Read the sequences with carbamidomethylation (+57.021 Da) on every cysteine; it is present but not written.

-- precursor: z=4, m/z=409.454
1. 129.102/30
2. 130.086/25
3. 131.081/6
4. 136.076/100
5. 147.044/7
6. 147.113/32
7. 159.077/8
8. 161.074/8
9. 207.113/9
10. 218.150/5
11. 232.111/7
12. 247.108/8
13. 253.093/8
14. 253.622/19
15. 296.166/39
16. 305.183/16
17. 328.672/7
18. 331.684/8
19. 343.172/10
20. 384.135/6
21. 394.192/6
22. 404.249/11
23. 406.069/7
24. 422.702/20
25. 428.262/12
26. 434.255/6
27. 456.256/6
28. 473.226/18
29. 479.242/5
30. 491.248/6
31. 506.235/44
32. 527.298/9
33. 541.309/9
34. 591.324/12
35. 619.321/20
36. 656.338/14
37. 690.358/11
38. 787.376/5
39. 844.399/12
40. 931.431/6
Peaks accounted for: y1-H2O (129.102), y1-NH3 (130.086), int(TG-CO) (131.081), immonium Y (136.076), y1 (147.113), int(TG) (159.077), a2 (207.113), y2 (218.150), int(DH) (253.093), b4++ (253.622), y3 (305.183), y6++ (328.672), int(ARD) (343.172), int(MDH) (384.135), y7++ (394.192), y4 (404.249), y8++ (422.702), int(ARDI) (456.256), y9++ (473.226), y14+++ (491.248), b4 (506.235), y5 (541.309), a5 (591.324), b5 (619.321), y6 (656.338), b6 (690.358), y7 (787.376), y8 (844.399)
Peptide: YARDIATGMDHVSAK 0.99
PTMs: none; Formula: C69H111N21O23S; Monoisotopic mass: 1633.7882 Da; Backbone bonds with an ion: 12 of 14; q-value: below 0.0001; Neutral mass: 1633.787 Da; Order not shown by the fragments: A2-D4

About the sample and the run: Origin (species): Trichoplusia ni. The sample: strain: High Five cells; material: purified recombinant human UBR4/KCMF1/CALM1 complex with copurified insect proteins; extract: HisTrap affinity and size-exclusion purification. Proteolytic enzyme: trypsin. Acquisition details: instrument Orbitrap Exploris 480, fragmentation HCD.